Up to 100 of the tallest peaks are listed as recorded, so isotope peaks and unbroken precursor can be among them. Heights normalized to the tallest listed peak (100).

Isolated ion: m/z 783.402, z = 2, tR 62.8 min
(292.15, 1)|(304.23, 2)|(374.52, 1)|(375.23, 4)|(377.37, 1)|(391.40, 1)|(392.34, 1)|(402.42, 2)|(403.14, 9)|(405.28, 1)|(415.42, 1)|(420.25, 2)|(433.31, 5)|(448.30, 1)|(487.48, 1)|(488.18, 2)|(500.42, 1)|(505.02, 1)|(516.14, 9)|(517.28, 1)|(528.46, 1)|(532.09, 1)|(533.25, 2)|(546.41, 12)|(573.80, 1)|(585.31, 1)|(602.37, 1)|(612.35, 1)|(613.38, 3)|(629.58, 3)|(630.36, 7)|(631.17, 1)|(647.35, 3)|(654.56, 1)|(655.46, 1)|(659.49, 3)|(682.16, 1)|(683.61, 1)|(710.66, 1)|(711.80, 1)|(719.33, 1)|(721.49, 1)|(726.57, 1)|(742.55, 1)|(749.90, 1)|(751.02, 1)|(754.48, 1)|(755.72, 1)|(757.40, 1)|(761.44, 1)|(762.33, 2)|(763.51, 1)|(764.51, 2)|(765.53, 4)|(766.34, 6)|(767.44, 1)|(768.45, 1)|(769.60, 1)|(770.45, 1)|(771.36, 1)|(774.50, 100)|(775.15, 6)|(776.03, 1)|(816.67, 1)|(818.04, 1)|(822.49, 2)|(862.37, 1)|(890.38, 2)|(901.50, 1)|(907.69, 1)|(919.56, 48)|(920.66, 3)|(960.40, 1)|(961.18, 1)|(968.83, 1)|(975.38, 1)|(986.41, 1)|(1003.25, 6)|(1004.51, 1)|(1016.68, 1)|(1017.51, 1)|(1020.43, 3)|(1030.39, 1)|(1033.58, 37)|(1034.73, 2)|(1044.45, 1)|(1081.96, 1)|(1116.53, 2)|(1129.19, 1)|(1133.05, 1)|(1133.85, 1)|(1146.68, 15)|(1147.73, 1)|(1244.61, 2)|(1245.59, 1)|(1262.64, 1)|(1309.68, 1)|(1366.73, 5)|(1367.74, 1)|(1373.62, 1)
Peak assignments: 433.31: y_3, 546.41: y_4, 659.49: y_5, 919.56: y_7, 1033.58: y_8, 1146.68: y_9, 1366.73: y_11, 533.25: b_5, 647.35: b_6, 1020.43: b_9, 403.14: b_4-NH3, 516.14: b_5-NH3, 630.36: b_6-NH3, 1116.53: b_10-NH3, 1244.61: b_11-H2O, 774.50: parent-H2O++, 517.28: b_5-NH3 isotope, 631.17: b_6-NH3 isotope, 920.66: y_7 isotope, 1034.73: y_8 isotope, 1147.73: y_9 isotope, 1245.59: b_11-H2O isotope, 1367.74: y_11 isotope
Proposed peptides:
#1 QAGYLNPYILEER [99%]
Modified residues: none
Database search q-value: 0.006
Organism: Bacteroides thetaiotaomicron
Termini: one end was not made by the enzyme
Order taken from the database: Q1-A2, G3-Y4, P7-Y8, E11-R13

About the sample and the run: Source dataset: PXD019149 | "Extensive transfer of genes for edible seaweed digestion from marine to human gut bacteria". organism=Bacteroides thetaiotaomicron. Bacteroides thetaiotaomicron strain 3731 was grown on seaweed-derived carrageenan or galactose as the sole carbon source, in triplicate. Soluble, secreted and membrane proteomes were enriched and analysed by LC-MS/MS to find proteins used in seaweed polysaccharide degradation. Experimental condition: strain: 3731. Digestion: trypsin. Run on LTQ Orbitrap Classic, fragmented with CID. The fragment scans are low resolution (about ±0.5 m/z).